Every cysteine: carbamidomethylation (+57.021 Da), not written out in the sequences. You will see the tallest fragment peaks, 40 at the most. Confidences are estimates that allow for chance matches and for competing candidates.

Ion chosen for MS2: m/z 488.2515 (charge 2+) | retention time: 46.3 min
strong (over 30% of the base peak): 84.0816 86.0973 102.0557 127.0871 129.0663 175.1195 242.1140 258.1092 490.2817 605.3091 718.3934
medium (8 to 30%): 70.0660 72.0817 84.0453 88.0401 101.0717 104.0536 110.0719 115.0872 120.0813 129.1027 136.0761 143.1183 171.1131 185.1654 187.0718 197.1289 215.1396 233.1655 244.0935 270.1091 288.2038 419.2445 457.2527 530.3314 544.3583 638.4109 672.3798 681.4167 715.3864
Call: AGEIDAMIR [0.99]
PTMs: none | Molecular formula: C40H70N12O14S | Precursor mass error: +3.0 ppm | Matched intensity: 54% | Bonds covered: 7 of 8 | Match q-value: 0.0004
Annotation: 84.0453: imm E-H2O, 86.0973: imm L/I, 88.0401: imm D, 101.0717: a2, 102.0557: imm E, 104.0536: imm M, 129.0663: b2, 175.1195: y1, 187.0718: int GE, 258.1092: b3, 288.2038: y2, 419.2445: y3, 490.2817: y4, 605.3091: y5, 718.3934: y6

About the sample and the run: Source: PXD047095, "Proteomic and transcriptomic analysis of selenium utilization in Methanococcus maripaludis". The sample was sourced from Methanococcus maripaludis. Recorded for this sample: strain: JJ (DSM 2067); genome: CP026606; material: cells; medium: McSe medium. The peptides result from digestion with trypsin. Acquired on Q Exactive with HCD.